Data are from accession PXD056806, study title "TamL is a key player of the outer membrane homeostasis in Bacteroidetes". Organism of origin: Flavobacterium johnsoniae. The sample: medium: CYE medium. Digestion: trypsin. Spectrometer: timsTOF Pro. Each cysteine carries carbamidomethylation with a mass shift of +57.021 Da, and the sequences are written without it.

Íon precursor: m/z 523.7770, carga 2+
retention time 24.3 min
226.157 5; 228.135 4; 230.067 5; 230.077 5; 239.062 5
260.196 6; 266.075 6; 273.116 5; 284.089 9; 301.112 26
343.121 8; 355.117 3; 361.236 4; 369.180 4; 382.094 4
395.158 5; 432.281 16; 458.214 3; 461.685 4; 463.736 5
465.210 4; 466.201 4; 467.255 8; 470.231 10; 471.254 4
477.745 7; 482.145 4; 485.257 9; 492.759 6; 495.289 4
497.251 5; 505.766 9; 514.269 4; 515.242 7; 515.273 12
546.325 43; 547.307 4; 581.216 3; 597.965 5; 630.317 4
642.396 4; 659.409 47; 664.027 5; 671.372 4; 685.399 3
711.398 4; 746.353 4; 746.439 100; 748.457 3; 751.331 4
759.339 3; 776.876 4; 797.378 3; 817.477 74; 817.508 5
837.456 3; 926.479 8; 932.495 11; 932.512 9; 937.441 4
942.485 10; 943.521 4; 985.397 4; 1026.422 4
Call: NDASLNATLK [99%]
Chemical formula: C43H75N13O17
Theoretical neutral mass: 1045.5404 Da
Explained intensity: 56%
Bond coverage: 7 of 9
Source protein: TonB-linked outer membrane protein, SusC/RagA family (SAMN05444388_10231, A0A1M5IDF3)
Organism: Flavobacterium johnsoniae
Measured neutral mass: 1045.539 Da
Peaks accounted for: 746.439 y7; 817.477 y8; 659.409 y6; 546.325 y5; 301.112 b3; 432.281 y4; 284.089 b3-NH3; 932.512 y9; 260.196 y2; 273.116 a3; 230.077 b2; 228.135 int(LN)